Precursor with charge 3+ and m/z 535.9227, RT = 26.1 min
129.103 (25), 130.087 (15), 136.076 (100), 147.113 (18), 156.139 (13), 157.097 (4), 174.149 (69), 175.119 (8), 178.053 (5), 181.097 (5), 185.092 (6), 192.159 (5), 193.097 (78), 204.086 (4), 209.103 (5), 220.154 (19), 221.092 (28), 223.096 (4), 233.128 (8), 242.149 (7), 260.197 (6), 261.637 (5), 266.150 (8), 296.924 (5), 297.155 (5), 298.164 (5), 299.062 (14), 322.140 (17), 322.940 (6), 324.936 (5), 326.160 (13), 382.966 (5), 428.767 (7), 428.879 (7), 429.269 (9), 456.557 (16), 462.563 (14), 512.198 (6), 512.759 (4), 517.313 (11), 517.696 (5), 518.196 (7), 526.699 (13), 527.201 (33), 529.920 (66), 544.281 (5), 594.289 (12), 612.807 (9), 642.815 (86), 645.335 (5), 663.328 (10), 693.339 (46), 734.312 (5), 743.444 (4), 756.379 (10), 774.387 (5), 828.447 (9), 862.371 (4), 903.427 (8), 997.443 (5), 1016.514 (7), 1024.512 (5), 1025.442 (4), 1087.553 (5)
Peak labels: y(1) +K 147.113; y(2) +L 260.197; y(8) 1024.512; y(8)(2+) 512.759; y(9)(2+) +Y 594.289; y(10)(2+) +P 642.815; y(10)(3+) 428.879; y(11)(2+) +T 693.339; y(11)(3+) 462.563; b(2) +GY 221.092; b(3) +T 322.140; y(1)-18 129.103; y(1)-17 130.087; a(2) 193.097; p-18(3+) 529.920; internal-PYSDRD 734.312; imm. Y 136.076
Assignment: GYTPYSDRDQYLK (0.99)
PTMs: none; Chemical formula: C72H104N18O24; Explained intensity: 55%; Cleavages seen: 6 of 12; From protein: Calcium-binding protein F-like (cbp12, Q54QU0); Protein positions: 122-134

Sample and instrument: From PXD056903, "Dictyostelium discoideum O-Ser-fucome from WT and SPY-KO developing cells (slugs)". The biological material was derived from Dictyostelium discoideum. The sample: strain: AX3; genotype: wild type; treatment: immunoprecipitation with anti-O-Ser-fucose antibody; extract: anti-FOS immunoprecipitate. The protein sample was treated with trypsin for digestion. MS2 spectra: HCD, acquired on Q Exactive Plus.